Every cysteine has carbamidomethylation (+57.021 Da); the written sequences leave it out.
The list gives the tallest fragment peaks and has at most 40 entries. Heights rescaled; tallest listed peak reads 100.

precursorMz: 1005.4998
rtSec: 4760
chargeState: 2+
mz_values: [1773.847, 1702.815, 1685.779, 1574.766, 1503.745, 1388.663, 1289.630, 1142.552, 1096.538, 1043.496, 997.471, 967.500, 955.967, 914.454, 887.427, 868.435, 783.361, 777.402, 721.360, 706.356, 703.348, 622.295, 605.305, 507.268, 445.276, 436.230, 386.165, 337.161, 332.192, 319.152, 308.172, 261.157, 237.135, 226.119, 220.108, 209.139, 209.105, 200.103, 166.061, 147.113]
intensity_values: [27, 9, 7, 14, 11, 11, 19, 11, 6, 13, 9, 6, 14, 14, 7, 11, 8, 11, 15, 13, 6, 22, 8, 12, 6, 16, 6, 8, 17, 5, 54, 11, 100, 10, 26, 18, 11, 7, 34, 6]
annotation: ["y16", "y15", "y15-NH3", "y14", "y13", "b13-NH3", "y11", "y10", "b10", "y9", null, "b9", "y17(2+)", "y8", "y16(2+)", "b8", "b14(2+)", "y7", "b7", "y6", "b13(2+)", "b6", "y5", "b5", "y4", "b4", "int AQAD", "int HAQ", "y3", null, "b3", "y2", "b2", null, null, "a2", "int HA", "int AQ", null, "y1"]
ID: VHAQADVFVEHATCIANK
Confidence: 99%
Mods: only the fixed ones | Chemical formula: C87H136N26O27S | Theoretical neutral mass: 2008.9789 Da | Share of listed intensity explained: 86% | Cleavages seen: 17 of 17 | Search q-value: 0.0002 | Species: Caenorhabditis elegans | Precursor neutral mass: 2008.985 Da | Residues the ladder does not order: none

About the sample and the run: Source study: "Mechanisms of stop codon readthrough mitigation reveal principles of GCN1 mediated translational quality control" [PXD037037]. Species in the dataset: Caenorhabditis elegans and Homo sapiens. The sample was digested using trypsin. MS/MS on Q Exactive HF, fragmentation by HCD.